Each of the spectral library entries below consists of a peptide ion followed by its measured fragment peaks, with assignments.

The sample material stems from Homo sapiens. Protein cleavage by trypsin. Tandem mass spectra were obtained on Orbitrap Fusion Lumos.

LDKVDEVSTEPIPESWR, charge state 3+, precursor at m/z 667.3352
164.929	43	?
175.118	167	y1
183.149	273	int(PI-CO)
190.218	44	?
201.123	51	a2
203.121	92	?
211.144	91	int(PI)
213.087	42	?
227.102	152	int(EP)
229.117	51	b2
244.091	64	?
244.165	53	?
245.075	45	int(DE)
261.159	59	?
292.128	142	?
315.782	44	?
323.173	41	?
337.666	201	y5^2
352.160	48	?
381.213	45	?
407.157	84	?
413.181	64	?
448.230	99	y3
554.224	68	?
571.308	74	b5
577.275	73	y4
604.280	49	?
638.301	60	?
650.302	124	?
657.300	63	y5-NH3
658.315	55	?
674.326	999	y5
700.355	98	b6
787.405	84	y6
799.420	138	b7
835.392	50	?
843.427	68	?
884.460	619	y7
886.455	115	b8
888.428	62	?
906.450	65	?
969.486	76	b9-H2O
1116.523	80	b10
1123.600	73	?
Match confidence: high

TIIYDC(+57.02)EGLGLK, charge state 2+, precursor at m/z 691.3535
120.081	50	?
129.102	114	y1-H2O
130.086	26	y1-NH3
136.076	127	Imm-Y
142.123	23	?
147.113	63	y1
153.102	25	?
155.082	20	?
159.092	43	?
171.113	30	int(GL)
175.119	51	?
178.216	63	?
185.165	30	?
186.124	160	?
187.144	999	a2
199.107	23	?
199.181	19	?
201.106	32	?
214.119	109	?
215.139	480	b2
217.136	41	?
225.098	53	?
228.134	26	int(GLG)
238.117	26	?
246.181	25	?
249.160	111	int(IY-CO)
260.197	21	y2
272.171	27	?
277.155	36	int(IY)
285.157	30	?
301.127	20	?
311.693	87	?
313.187	85	?
317.218	94	y3
328.223	60	b3
341.218	44	int(GLGL)
352.161	20	?
370.171	38	?
424.739	34	?
429.161	24	?
430.302	31	y4
447.241	23	?
462.758	20	?
469.249	19	?
482.285	28	?
483.286	35	?
487.324	94	y5
489.267	41	?
568.317	19	?
605.351	20	?
611.328	20	?
616.364	37	y6
622.378	52	?
632.230	22	?
638.820	77	?
639.319	101	?
673.341	21	?
682.325	25	?
682.833	29	prec-NH3^2
725.410	28	?
726.402	29	?
738.276	20	?
744.362	21	?
752.405	25	?
752.880	29	?
776.394	191	y7
808.105	24	?
823.362	21	?
825.456	29	?
826.458	80	?
848.468	24	?
856.470	26	?
873.411	27	y8-H2O
889.129	26	?
889.458	23	?
890.357	19	?
891.421	359	y8
908.381	36	?
935.422	48	?
936.464	24	?
937.491	22	?
938.497	34	?
953.510	33	?
954.513	71	?
955.517	105	?
960.477	33	?
974.437	20	?
1054.481	588	y9
1066.584	19	?
1067.594	94	?
1068.599	160	?
1107.616	57	?
1122.525	22	b10
1145.614	21	?
1149.596	20	?
1157.557	19	?
1166.664	25	?
1167.574	441	y10
1187.537	20	?
1276.634	19	?
Match confidence: high

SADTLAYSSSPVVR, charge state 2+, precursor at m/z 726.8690
129.102	160	?
130.086	41	?
131.081	123	a2
136.075	84	Imm-Y
147.112	78	?
155.081	67	?
159.076	101	b2
159.091	101	?
171.076	38	?
175.119	294	y1
178.221	49	?
187.143	67	?
189.087	52	?
197.129	47	?
199.107	259	?
200.103	45	?
201.123	82	?
215.139	105	?
216.099	53	?
217.082	133	?
221.196	39	?
227.102	391	?
233.165	97	?
238.118	84	?
244.091	48	?
253.091	45	?
258.143	79	?
274.103	163	b3
285.135	61	?
288.120	49	int(ADT)
304.161	366	?
305.128	91	?
312.156	53	?
315.164	51	?
320.125	68	?
322.153	148	?
342.166	44	?
350.147	51	?
355.161	64	?
357.140	189	b4-H2O
375.151	237	b4
385.170	41	?
386.171	47	?
392.196	45	?
425.205	48	?
442.232	59	?
443.219	66	?
446.191	48	?
452.217	58	?
453.285	50	y4-NH3
457.240	134	?
460.243	64	a5
469.246	49	?
470.234	67	?
470.304	88	y4
482.234	53	?
488.234	94	b5
506.895	45	?
519.234	55	?
523.255	49	?
527.250	58	?
534.278	761	?
541.254	86	?
557.343	112	y5
559.269	76	b6
589.293	66	?
634.276	67	?
638.816	54	?
644.372	297	y6
647.824	59	?
668.434	117	?
703.338	174	?
709.339	49	?
731.404	705	y7
764.393	173	?
768.444	49	?
781.372	45	?
816.434	46	?
828.374	65	?
838.417	154	?
860.441	75	?
861.447	100	?
894.465	929	y8
898.429	45	?
913.471	157	?
925.409	168	?
946.977	47	?
947.493	46	y9-H2O
958.492	51	?
960.422	45	?
965.503	999	y9
970.496	205	?
973.523	54	?
974.521	143	?
1067.547	895	?
1078.590	233	y10
1102.587	49	?
1179.623	78	y11
1196.625	53	?
1294.659	70	y12
Match confidence: high

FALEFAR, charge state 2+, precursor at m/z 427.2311
97.998	14	?
103.039	40	?
110.071	126	?
120.080	999	Imm-F
129.102	56	?
130.086	20	?
136.075	31	?
147.113	37	?
147.260	25	?
157.133	66	int(AL-CO)
158.092	27	y1-NH3
171.149	21	?
175.118	151	y1
178.192	54	?
183.029	24	?
185.128	39	int(AL)
185.165	39	?
187.143	33	?
191.117	435	a2
197.127	22	?
199.180	25	?
209.138	47	?
215.138	76	int(LE-CO)
217.072	27	?
219.112	212	b2
228.133	31	?
229.129	46	y2-NH3
233.165	60	?
237.134	45	?
243.133	73	int(LE)
246.155	38	y2
260.196	31	?
318.179	29	y5^2
352.162	32	?
376.200	41	y3-NH3
393.224	235	y3
401.285	44	?
465.242	30	?
482.272	36	?
504.261	32	y4-H2O
514.372	107	?
522.267	288	y4
529.436	28	?
593.304	51	?
616.377	32	?
618.323	32	y5-NH3
627.456	114	?
635.350	578	y5
706.388	344	y6
Match confidence: high